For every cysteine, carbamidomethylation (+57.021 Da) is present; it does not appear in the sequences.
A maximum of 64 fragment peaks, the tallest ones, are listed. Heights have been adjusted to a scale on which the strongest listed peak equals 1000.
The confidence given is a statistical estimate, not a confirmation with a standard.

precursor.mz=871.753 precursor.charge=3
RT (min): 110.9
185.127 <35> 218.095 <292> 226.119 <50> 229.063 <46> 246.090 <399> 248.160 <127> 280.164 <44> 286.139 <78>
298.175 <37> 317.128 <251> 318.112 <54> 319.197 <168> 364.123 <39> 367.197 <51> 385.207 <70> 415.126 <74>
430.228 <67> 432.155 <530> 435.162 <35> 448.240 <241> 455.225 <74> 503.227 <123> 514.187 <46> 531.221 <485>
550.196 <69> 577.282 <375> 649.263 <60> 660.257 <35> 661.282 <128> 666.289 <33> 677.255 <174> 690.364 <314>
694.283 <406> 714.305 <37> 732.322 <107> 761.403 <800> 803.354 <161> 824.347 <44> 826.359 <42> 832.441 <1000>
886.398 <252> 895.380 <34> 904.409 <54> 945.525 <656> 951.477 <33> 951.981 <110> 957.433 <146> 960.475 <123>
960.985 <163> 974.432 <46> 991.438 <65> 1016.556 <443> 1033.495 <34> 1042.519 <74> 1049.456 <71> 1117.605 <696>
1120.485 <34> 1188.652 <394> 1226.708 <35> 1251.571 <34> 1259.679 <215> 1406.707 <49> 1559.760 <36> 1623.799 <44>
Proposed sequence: NMADVYPSLSEM[Oxidation]AATALAALEEATK
ID confidence: 99%
PTMs: oxidation on M12 | Molecular formula: C111H181N27O41S2 | Monoisotopic mass: 2612.2350 Da | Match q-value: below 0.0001 | Taxon: Sordaria macrospora | Order not fixed by the main ion series: N1-M2, P7-E11, T24-K25
Ions assigned: 185.127: internal AL, 218.095: a2, 229.063: b2-NH3, 246.090: b2, 248.160: y2, 280.164: internal PSL-H2O, 286.139: internal ADV, 298.175: internal PSL, 317.128: b3, 318.112: internal MAD, 319.197: y3, 385.207: internal PSLS, 415.126: b4-NH3, 430.228: y4-H2O, 432.155: b4, 448.240: y4, 503.227: a5, 531.221: b5, 577.282: y5, 661.282: internal PSLSEM[Oxidation], 666.289: a6, 677.255: b6-NH3, 690.364: y6, 694.283: b6, 761.403: y7, 832.441: y8, 945.525: y9, 951.477: y19-H2O(2+), 960.475: y19(2+), 974.432: b9-NH3, 1016.556: y10, 1033.495: y20-NH3(2+), 1117.605: y11, 1188.652: y12, 1259.679: y13, 1406.707: y14

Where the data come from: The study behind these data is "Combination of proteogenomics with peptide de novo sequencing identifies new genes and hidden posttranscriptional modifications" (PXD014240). Origin (species): Sordaria macrospora. The sample: strain: R19027 (wild type); genotype: wild type; genome: PRJNA391581; material: mycelium; time: 7 days; medium: BMM liquid medium; method: trypsin digestion, pH 8. Proteolytic enzyme: trypsin.